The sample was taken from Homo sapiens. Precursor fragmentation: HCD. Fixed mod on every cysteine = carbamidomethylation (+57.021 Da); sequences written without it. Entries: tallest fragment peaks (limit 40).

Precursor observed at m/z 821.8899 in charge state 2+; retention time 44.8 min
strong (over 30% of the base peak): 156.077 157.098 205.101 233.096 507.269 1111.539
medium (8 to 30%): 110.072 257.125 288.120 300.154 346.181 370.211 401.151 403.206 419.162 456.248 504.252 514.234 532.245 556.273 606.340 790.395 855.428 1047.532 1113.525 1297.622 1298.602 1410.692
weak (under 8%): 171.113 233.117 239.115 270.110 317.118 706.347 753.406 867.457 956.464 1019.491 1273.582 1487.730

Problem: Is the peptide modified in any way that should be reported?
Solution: Yes, record oxidation on M7.

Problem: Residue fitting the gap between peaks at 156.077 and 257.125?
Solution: Spacing 101.048 -> threonine (T), residue mass 101.048.

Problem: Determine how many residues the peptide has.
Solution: 14 amino acid residues.

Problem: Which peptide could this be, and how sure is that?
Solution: TMIGEPM[+15.9949]NFVHLTH, 99%

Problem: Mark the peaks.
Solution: 110.072 (H immonium), 156.077 (y1), 171.113 (internal-IG), 205.101 (a2), 233.096 (b2), 239.115 (y2-H2O), 257.125 (y2), 300.154 (internal-IGE), 346.181 (b3), 370.211 (y3), 403.206 (b4), 504.252 (a5), 507.269 (y4), 514.234 (b5-H2O), 532.245 (b5), 556.273 (y9^2), 606.340 (y5), 753.406 (y6), 867.457 (y7), 1111.539 (y9), 1273.582 (b11), 1410.692 (y12)